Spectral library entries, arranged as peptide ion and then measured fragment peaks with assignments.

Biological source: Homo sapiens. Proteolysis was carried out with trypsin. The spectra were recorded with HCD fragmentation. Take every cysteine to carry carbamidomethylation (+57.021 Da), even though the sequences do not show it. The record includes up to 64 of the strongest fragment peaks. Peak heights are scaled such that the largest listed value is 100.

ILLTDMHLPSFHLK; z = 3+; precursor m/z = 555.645
[102.056 8]
[104.054 5] <imm(M)>
[110.072 54] <imm(H)>
[120.081 65] <imm(F)>
[129.103 33] <y1-H2O>
[130.065 13]
[130.087 10] <y1-NH3>
[133.086 10]
[136.076 29]
[143.118 8]
[147.113 24] <y1>
[159.076 10]
[159.092 12]
[170.060 4]
[173.129 8]
[175.119 17]
[187.144 4] <internal LT-CO>
[197.129 8] <internal LT-H2O>
[199.181 100] <a2>
[201.123 18]
[211.144 5] <internal LP>
[213.087 5]
[215.139 14] <internal LT>
[223.156 9] <internal HL-CO>
[227.176 45] <b2>
[229.119 9]
[230.114 29]
[251.150 16] <internal HL>
[260.197 13] <y2>
[269.107 10] <internal MH>
[312.155 8] <internal LTD-H2O>
[330.166 13] <internal LTD>
[382.190 7] <internal MHL>
[384.133 4] <internal DMH>
[397.255 14] <y3>
[406.256 10]
[469.219 12] <internal PSFH>
[485.180 9] <internal TDMH>
[489.779 4] <y8 2+>
[537.267 4]
[545.781 4]
[546.281 4]
[570.271 15]
[576.288 8]
[582.308 17] <internal PSFHL>
[590.285 13]
[598.266 24]
[601.367 8]
[612.813 4] <y10 2+>
[631.356 5] <y5>
[663.340 12] <y11 2+>
[683.355 5]
[693.342 5]
[710.876 10] <y12-H2O 2+>
[711.348 28]
[719.880 34] <y12 2+>
[728.409 85] <y6>
[776.421 12] <y13 2+>
[811.504 42]
[824.434 8] <b7>
[841.492 31] <y7>
[866.456 8]
[978.549 17] <y8>
[1042.503 5]
Probability correct: 99%

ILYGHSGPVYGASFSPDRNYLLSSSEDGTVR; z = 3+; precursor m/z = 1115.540
[110.072 21] <imm(H)>
[129.102 27]
[136.076 15] <imm(Y)>
[147.112 8]
[155.081 4] <internal GP>
[175.119 18] <y1>
[178.134 6]
[195.087 7] <internal GH>
[198.839 15]
[199.180 17] <a2>
[225.098 8] <internal HS>
[227.175 16] <b2>
[244.165 29]
[358.151 11] <internal YGH>
[432.256 54] <y4>
[471.234 4] <internal LYGH>
[547.283 10] <y5>
[556.324 23] <a5>
[584.318 24] <b5>
[671.351 19] <b6>
[686.789 16]
[687.294 18]
[691.795 20]
[728.370 11] <b7>
[790.377 4]
[798.901 27] <y14 2+>
[905.439 7]
[937.022 4]
[937.422 8] <y9>
[937.525 7]
[960.786 11]
[964.122 8]
[966.793 24]
[974.453 8]
[980.131 8]
[985.799 11] <y28 3+>
[1028.482 8]
[1034.147 13]
[1040.154 28] <y29 3+>
[1050.505 12] <y10>
[1065.502 10] <y19 2+>
[1077.846 20] <y30 3+>
[1087.548 6] <b10>
[1103.531 7]
[1109.542 34] <precursor-H2O 3+>
[1129.532 26] <y21 2+>
[1148.064 4] <b21 2+>
[1211.073 21] <y22 2+>
[1309.130 47] <y24 2+>
[1324.105 7]
[1328.637 4] <y25-H2O 2+>
[1329.133 8] <y25-NH3 2+>
[1337.641 82] <y25 2+>
[1372.145 11] <y26-H2O 2+>
[1381.154 100] <y26 2+>
[1430.145 7]
[1449.683 14] <y27 2+>
[1457.178 4] <b27 2+>
[1457.685 10] <b27 2+ M+1>
[1478.205 19] <y28 2+>
[1550.723 7] <y29-H2O 2+>
[1559.732 14] <y29 2+>
[1598.744 24]
[1608.748 16]
Probability correct: 99%

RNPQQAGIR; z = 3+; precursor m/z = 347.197
[112.088 3] <imm(R-NH3)>
[114.103 1]
[115.087 5]
[129.066 4] <internal AG>
[143.118 4] <internal GI-CO>
[155.082 2]
[157.109 4] <y1-H2O>
[158.093 5] <y1-NH3>
[162.095 5]
[171.113 2] <internal GI>
[175.119 28] <y1>
[184.606 1] <b3 2+>
[185.165 2]
[193.120 3]
[195.076 3]
[209.105 3]
[212.103 2] <internal NP>
[226.118 30] <internal PQ>
[229.131 2]
[240.098 2]
[240.123 3] <b4-NH3 2+>
[242.150 2] <internal AGI>
[243.157 8] <a2>
[248.636 11] <b4 2+>
[254.125 24] <b2-NH3>
[257.149 4] <y7 3+>
[263.659 5]
[271.152 93] <b2>
[273.128 2]
[284.010 3]
[288.204 8] <y2>
[295.638 2]
[304.152 4] <b5-NH3 2+>
[310.188 7]
[312.664 4] <b5 2+>
[313.025 5]
[323.184 2]
[325.187 3]
[328.199 5] <y3-NH3>
[331.158 2]
[337.152 15]
[339.672 2] <b6-NH3 2+>
[345.225 87] <y3>
[351.179 5] <b3-NH3>
[354.179 3] <internal PQQ>
[368.199 11]
[368.695 3]
[376.708 3] <y7-NH3 2+>
[385.232 90]
[399.236 5] <y4-NH3>
[416.263 100] <y4>
[468.270 7] <a4>
[479.238 4] <b4-NH3>
[496.264 57] <b4>
[509.287 2]
[513.291 6]
[526.312 10]
[527.296 30] <y5-NH3>
[544.322 55] <y5>
[596.330 2] <a5>
[607.296 7] <b5-NH3>
[624.323 15] <b5>
[638.328 17]
[655.354 6] <y6-NH3>
Probability correct: 99%